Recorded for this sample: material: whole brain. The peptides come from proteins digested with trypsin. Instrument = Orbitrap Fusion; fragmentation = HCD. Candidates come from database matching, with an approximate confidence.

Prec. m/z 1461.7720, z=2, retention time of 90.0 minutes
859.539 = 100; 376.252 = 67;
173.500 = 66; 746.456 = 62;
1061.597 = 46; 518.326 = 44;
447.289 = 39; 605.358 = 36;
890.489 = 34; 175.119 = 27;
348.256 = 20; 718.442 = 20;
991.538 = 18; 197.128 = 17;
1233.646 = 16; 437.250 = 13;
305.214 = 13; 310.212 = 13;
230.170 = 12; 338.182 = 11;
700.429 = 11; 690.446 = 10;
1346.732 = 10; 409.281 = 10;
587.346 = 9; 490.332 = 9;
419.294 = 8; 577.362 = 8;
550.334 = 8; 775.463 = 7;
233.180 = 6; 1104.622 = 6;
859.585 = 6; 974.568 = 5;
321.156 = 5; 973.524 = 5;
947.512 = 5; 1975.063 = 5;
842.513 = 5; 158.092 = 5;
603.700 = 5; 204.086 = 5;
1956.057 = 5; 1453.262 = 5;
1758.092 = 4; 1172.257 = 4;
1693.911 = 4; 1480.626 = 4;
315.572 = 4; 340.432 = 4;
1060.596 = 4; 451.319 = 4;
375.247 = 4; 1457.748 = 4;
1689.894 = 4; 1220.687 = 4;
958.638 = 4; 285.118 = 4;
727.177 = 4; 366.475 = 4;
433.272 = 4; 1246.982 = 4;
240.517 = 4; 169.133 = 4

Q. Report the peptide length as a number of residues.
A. A total of 25 residues.

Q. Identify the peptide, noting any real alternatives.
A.
  [TMTpro]-AAASLGDTLSEQQLGDSDIPVIVYR, probability 99%

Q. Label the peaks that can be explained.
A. y1-NH3 at 158.092, internal PV-CO at 169.133, y1 at 175.119, internal PV at 197.128, tag ion at 305.214, internal IPV at 310.212, y2-NH3 at 321.156, y2 at 338.182, a1 at 348.256, b1 at 376.252, internal PVIV at 409.281, a2 at 419.294, y3 at 437.250, b2 at 447.289, a3 at 490.332, b3 at 518.326, y4 at 550.334, a4 at 577.362, b4-H2O at 587.346, b4 at 605.358, a5 at 690.446, b5-H2O at 700.429, b5 at 718.442, y6 at 746.456, b6 at 775.463, y7-NH3 at 842.513, y7 at 859.539, b7 at 890.489, b8-H2O at 973.524, y8 at 974.568, b8 at 991.538, y9 at 1061.597, b9 at 1104.622, y11 at 1233.646, y12 at 1346.732, p-NH3²⁺ at 1453.262, b14 at 1689.894

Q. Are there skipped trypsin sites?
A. It has none.

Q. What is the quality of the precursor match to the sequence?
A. The calculated m/z equals 1461.7726; accordingly, the error equals -0.4 ppm.

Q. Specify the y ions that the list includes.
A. y1, y2, y3, y4, y6, y7, y8, y9, y11 and y12.

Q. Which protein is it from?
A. Arf-GAP with Rho-GAP domain, ANK repeat and PH domain-containing protein 1 (Arap1, A0A8I6AQA1), residues 956 to 980 (not unique: other genes encoding it, 1).